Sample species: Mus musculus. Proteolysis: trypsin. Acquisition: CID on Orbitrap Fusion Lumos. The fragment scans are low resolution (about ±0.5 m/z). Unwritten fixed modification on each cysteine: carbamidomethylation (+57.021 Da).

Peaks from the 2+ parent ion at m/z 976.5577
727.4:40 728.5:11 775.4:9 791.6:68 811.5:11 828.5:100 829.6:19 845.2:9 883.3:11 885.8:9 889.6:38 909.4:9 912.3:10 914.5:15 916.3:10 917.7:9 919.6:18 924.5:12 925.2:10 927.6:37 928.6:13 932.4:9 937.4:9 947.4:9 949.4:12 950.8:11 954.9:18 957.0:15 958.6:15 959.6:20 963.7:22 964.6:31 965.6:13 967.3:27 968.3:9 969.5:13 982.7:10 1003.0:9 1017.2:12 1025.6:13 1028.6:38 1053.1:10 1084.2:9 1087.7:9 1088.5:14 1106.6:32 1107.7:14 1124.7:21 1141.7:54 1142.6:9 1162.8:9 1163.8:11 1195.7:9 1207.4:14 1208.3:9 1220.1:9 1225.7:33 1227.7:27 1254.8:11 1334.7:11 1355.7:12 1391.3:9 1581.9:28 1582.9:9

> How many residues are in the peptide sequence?
Its length is 19 residues.

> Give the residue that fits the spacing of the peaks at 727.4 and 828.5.
The residue mass of threonine (T) is 101.0, which matches the gap of 101.1.

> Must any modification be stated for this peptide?
Negative.

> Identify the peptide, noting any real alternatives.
{"SSPVPETILTVTPAATVLR": "confident, 99%"}

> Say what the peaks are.
727.4 [y7+] | 828.5 [y8+] | 927.6 [y9+] | 1028.6 [y10+] | 1141.7 [y11+] | 1254.8 [y12+] | 1355.7 [y13+] | 1581.9 [y15+] | 791.6 [y15++] | 889.6 [y17++] | 811.5 [b8+] | 924.5 [b9+] | 1025.6 [b10+] | 1225.7 [b12+] | 1106.6 [b11-H2O+] | 1124.7 [b11+ or y11-NH3+] | 728.5 [y7+ 13C] | 829.6 [y8+ 13C] | 928.6 [y9+ 13C] | 1107.7 [b11-H2O+ 13C] | 1142.6 [y11+ 13C] | 1582.9 [y15+ 13C]

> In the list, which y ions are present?
y7, y8, y9, y10, y11, y12, y13, y15 and y17.